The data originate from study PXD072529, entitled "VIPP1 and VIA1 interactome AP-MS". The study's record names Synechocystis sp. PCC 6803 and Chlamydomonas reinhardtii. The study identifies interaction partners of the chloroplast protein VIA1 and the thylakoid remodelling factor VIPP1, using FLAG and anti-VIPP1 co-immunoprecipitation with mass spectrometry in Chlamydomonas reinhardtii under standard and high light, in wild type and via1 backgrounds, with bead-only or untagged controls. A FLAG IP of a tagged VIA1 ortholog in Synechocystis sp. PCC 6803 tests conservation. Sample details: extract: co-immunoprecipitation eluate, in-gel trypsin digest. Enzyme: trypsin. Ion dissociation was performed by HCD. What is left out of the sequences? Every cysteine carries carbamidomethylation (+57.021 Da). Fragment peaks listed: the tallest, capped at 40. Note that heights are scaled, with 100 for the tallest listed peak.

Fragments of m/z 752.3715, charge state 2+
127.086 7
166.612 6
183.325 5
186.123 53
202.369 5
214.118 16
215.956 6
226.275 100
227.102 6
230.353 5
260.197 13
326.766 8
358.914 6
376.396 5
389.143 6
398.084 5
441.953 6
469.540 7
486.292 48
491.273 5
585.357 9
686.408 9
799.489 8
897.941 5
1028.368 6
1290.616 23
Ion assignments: [(186.12, "a(2)"), (214.12, "b(2)"), (227.10, "int(PE)"), (260.20, "y(2)"), (486.29, "y(4)"), (585.36, "y(5)"), (686.41, "y(6)"), (799.49, "y(7)"), (1290.62, "y(11)")]
Best candidate: NVSDCEITVPEIK (99%)
PTMs: only the fixed ones
Formula: C63H106N16O24S
Share of listed intensity explained: 49%
Bonds covered: 6 of 12
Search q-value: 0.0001
Order not fixed by the main ion series: N1-V2, S3-E6, P10-E11, I12-K13